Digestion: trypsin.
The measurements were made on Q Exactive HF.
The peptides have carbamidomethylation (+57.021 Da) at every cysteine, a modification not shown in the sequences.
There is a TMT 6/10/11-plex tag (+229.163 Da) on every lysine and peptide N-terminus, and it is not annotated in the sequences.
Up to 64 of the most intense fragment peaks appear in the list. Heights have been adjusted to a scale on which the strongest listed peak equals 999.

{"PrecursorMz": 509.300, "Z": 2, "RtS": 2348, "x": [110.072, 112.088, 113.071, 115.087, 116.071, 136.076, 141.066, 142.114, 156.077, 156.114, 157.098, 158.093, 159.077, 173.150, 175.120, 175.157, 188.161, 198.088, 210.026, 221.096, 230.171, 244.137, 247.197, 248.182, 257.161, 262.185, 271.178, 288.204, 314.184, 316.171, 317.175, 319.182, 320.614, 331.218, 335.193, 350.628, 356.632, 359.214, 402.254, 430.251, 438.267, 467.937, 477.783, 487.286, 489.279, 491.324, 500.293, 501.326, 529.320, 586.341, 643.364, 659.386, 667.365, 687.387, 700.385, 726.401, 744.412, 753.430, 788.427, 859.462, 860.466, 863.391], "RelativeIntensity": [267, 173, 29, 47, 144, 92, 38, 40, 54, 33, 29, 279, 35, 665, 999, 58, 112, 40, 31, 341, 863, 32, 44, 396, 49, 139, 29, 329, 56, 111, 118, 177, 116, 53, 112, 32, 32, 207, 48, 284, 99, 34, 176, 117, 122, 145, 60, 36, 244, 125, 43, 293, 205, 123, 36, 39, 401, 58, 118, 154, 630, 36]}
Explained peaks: 175.120 (y1), 489.279 (y5), 659.386 (y7), 359.214 (b1), 430.251 (b2), 529.320 (b3), 586.341 (b4), 687.387 (b5), 744.412 (b6), 158.093 (y1-NH3), 257.161 (y2-NH3), 314.184 (y3-NH3), 726.401 (b6-H2O), 331.218 (a1), 402.254 (a2), 501.326 (a3), 500.293 (prec-H2O++), 112.088 (Imm-R-NH3), 230.171 (intact tag)
Best candidate: EAVGTGVR
Reliability: 0.85
Also possible: EAVSQVR (0.10)
PTMs: only the fixed ones | Molecular formula: C40[13C]4H77N12[15N]O14 | Share of listed intensity explained: 44% | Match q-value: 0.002 | Order not fixed by the main ion series: none